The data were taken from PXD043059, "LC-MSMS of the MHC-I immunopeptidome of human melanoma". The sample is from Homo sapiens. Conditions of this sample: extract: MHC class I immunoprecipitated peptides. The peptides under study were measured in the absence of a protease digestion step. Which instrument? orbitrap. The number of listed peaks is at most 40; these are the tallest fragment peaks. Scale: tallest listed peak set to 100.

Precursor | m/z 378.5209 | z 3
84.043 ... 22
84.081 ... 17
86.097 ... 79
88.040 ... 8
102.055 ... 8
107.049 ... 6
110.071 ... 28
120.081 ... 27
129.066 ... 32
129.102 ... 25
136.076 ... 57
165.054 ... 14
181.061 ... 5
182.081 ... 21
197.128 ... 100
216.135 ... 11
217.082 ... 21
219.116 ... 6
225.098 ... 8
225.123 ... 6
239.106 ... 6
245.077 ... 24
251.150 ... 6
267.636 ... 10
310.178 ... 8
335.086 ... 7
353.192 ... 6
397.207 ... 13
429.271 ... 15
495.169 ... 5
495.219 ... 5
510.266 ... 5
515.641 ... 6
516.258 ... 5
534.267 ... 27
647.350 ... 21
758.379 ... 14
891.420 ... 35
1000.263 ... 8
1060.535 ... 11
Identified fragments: 182.081 [y1 +Y]; 310.178 [y2 +K]; 397.207 [y3 +S]; 534.267 [y4 +H]; 267.636 [y4++]; 647.350 [y5 +I]; 891.420 [y7 +DE]; 516.258 [y4-H2O]; 758.379 [y6-H2O]; 225.123 [b2-H2O]; 102.055 [a1]; 216.135 [internal-SK]; 217.082 [internal-DE-CO]; 225.098 [internal-HS]; 245.077 [internal-DE]; 251.150 [internal-IH]; 353.192 [internal-HSK]; 495.219 [internal-DEIH]; 84.081 [Imm-K-NH3]; 86.097 [Imm-L/I]; 88.040 [Imm-D]; 110.071 [Imm-H]; 136.076 [Imm-Y]
Candidate: EIDEIHSKY
Reliability: confident, 99%
Formula: C50H76N12O18
Calculated monoisotopic mass: 1132.5401 Da
Mass error: +0.7 ppm
Matched intensity: 59%
Bonds covered: 6 of 8
Organism: Homo sapiens
Measured neutral mass: 1132.541 Da